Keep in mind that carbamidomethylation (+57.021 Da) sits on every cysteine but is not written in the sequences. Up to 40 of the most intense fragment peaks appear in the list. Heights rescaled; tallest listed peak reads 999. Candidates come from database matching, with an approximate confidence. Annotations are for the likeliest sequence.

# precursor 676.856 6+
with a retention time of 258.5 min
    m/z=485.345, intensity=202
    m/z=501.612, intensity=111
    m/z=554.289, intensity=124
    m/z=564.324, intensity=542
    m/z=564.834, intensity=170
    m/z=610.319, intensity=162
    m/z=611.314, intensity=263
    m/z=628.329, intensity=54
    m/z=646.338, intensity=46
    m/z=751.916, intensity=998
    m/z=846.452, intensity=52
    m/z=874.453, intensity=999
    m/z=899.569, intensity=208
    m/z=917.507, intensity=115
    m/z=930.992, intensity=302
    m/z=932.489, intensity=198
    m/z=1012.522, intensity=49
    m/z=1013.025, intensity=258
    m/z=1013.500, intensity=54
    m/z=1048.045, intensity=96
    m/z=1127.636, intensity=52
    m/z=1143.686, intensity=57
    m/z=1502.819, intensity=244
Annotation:
y4+: 485.345
y13+++: 501.612
int(PGATNL): 554.289
b7-H2O+: 628.329
b7+: 646.338
y13++: 751.916
y16++: 874.453
y8+: 899.569
y17++: 930.992
y18++: 1012.522
y19++: 1048.045
y10+: 1143.686
y13+: 1502.819
Top hit: TGVSLSTLGPGATNLVTASAYAYLGGMPMMMITGQKPIKK
Reliability: 60%
Alternatives: something unlisted (confidence 40%)

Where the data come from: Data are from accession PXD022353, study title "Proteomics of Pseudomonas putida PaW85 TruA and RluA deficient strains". Origin (species): Pseudomonas putida KT2440. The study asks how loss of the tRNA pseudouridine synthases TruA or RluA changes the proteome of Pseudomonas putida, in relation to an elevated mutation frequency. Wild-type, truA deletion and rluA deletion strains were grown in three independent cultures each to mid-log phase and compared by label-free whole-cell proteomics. Sample details: strain: PaW85 (KT2440 isogenic); material: whole cells; genotype: wild type; medium: M9 glucose + casamino acids; time: mid-log phase. Proteins were proteolysed with trypsin. MS/MS acquired on LTQ Orbitrap XL.